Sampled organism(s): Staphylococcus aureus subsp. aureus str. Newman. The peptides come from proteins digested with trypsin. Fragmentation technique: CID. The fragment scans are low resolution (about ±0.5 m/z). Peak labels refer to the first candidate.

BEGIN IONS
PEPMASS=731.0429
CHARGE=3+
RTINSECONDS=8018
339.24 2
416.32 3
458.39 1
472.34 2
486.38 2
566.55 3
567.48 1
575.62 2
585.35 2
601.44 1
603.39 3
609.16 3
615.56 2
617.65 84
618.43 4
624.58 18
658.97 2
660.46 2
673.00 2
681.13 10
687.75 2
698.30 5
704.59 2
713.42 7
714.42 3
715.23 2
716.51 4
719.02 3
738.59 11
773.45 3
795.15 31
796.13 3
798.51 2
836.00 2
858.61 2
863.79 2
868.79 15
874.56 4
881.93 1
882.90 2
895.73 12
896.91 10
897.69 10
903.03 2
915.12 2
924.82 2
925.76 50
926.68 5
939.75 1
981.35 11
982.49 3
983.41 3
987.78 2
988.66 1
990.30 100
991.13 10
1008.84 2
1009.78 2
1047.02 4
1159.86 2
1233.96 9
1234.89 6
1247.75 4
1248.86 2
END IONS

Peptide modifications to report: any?
Modifications to report: none.

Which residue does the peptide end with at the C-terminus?
Arginine, written R.

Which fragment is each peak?
773.45 → y7
874.56 → y8 +T
1247.75 → y11 +PYL
624.58 → y11²⁺
681.13 → y12²⁺ +I
795.15 → y14²⁺ +ID
868.79 → y15²⁺ +F
925.76 → y17²⁺ +GG
617.65 → y17³⁺
990.30 → y18²⁺ +E
603.39 → b6
615.56 → y11-H2O²⁺
981.35 → y18-H2O²⁺
585.35 → b6-H2O
738.59 → y13²⁺ or b14²⁺
1248.86 → y11 M+1

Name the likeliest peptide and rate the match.
VLEGGFIDIPYLTGHEFGAR
Assignment confidence: very strong, 99%

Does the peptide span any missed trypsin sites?
It has none.

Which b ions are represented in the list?
b6.

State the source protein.
ATP-dependent helicase/nuclease subunit A (addA, A6QFH8), residues 262 to 281.